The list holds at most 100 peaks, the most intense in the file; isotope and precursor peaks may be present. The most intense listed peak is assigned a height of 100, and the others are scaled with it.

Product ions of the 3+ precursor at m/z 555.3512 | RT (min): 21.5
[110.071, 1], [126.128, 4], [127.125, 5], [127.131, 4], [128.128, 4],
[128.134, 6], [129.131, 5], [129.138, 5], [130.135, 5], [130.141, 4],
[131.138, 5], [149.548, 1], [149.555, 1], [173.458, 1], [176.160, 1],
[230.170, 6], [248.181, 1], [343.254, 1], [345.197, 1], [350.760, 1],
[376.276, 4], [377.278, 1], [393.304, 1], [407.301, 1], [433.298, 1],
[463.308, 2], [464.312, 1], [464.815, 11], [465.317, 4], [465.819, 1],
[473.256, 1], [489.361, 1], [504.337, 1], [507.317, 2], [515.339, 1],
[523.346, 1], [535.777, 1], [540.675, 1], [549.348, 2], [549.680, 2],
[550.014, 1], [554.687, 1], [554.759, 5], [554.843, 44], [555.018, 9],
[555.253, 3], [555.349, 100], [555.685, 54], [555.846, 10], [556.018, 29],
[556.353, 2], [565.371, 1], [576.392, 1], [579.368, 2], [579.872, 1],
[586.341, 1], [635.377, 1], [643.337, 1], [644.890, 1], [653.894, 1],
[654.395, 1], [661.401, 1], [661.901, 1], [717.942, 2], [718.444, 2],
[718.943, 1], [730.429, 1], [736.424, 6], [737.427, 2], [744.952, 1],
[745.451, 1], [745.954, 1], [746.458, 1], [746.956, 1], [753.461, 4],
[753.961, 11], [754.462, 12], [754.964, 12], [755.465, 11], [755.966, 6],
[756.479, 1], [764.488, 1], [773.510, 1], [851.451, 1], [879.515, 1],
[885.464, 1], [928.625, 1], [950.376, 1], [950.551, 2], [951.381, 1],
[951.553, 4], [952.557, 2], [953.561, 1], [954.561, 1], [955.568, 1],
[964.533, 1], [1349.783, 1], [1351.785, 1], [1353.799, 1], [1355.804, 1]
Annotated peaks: 376.276 (y1) | 507.317 (y2) | 635.377 (y3) | 736.424 (y4) | 851.451 (y5) | 964.533 (y6) | 661.401 (y7++) | 343.254 (b1) | 350.760 (b2++) | 407.301 (b3++) | 928.625 (b4) | 464.815 (b4++) | 515.339 (b5++) | 579.368 (b6++) | 644.890 (b7++) | 549.348 (precursor-H2O+++) | 555.349 (precursor+++) | 230.170 (whole tag) | 126.128 (reporter ion) | 127.125 (reporter ion) | 127.131 (reporter ion) | 128.128 (reporter ion) | 128.134 (reporter ion) | 129.131 (reporter ion) | 129.138 (reporter ion) | 130.135 (reporter ion) | 130.141 (reporter ion) | 131.138 (reporter ion) | 377.278 (y1 iso1) | 465.317 (b4++ iso1) | 465.819 (b4++ iso2) | 549.680 (precursor-H2O+++ iso1) | 550.014 (precursor-H2O+++ iso2) | 555.685 (precursor+++ iso1) | 556.018 (precursor+++ iso2) | 556.353 (precursor+++ iso3) | 579.872 (b6++ iso1) | 661.901 (y7++ iso1) | 737.427 (y4 iso1)
Best hit: (+229.16)-LK(+229.16)LDTQMK(+229.16)
Confidence in the match: 0.99
Mods: a TMT 6/10/11-plex tag on the N-terminus, a TMT 6/10/11-plex tag on K2 and a TMT 6/10/11-plex tag on K8
Molecular formula: C66[13C]12H137N14[15N]3O19S
Error: +0.4 ppm
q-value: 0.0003
Species: Homo sapiens
Order not shown by the fragments: none

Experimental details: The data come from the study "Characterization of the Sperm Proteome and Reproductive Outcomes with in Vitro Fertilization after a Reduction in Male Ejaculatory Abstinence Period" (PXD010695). Taxonomy: Homo sapiens. Sample conditions: material: sperm from semen; clinical group: normal. The proteins underwent trypsin digestion. For these measurements the instrument was Orbitrap Fusion and fragmentation was done by HCD.